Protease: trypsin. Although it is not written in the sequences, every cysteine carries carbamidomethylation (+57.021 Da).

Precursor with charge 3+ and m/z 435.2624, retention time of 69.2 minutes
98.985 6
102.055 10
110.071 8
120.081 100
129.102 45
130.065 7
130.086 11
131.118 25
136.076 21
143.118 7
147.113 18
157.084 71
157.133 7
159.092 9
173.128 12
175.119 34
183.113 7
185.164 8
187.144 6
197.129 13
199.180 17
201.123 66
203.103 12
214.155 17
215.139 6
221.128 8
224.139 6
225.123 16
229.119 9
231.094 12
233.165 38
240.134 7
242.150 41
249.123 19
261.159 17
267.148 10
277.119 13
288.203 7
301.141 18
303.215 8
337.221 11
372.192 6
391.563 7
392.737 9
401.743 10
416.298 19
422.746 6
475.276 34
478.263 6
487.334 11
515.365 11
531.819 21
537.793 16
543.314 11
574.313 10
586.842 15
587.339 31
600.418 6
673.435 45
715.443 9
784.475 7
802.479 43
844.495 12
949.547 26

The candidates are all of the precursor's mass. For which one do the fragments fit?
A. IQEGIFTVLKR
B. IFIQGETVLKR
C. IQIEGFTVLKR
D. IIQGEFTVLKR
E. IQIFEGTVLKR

E: IQIFEGTVLKR. b and y ion matches: 6 for A, 7 for B, 8 for C, 6 for D and 12 for E.

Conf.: 99%
Marked peaks:
immonium E: 102.055
immonium F: 120.081
int. TV-28: 173.128
y1: 175.119
int. TV-18: 183.113
int. TV: 201.123
a2: 214.155
b2-18: 224.139
b2-17: 225.123
int. IF-28: 233.165
b2: 242.150
int. FE-28: 249.123
int. IF: 261.159
int. FE: 277.119
y2: 303.215
y6^2: 337.221
y7-18^2: 392.737
y7^2: 401.743
y3: 416.298
y8^2: 475.276
y4: 515.365
y9^2: 531.819
y10-18^2: 586.842
y10-17^2: 587.339
y6: 673.435
y7: 802.479
y8: 949.547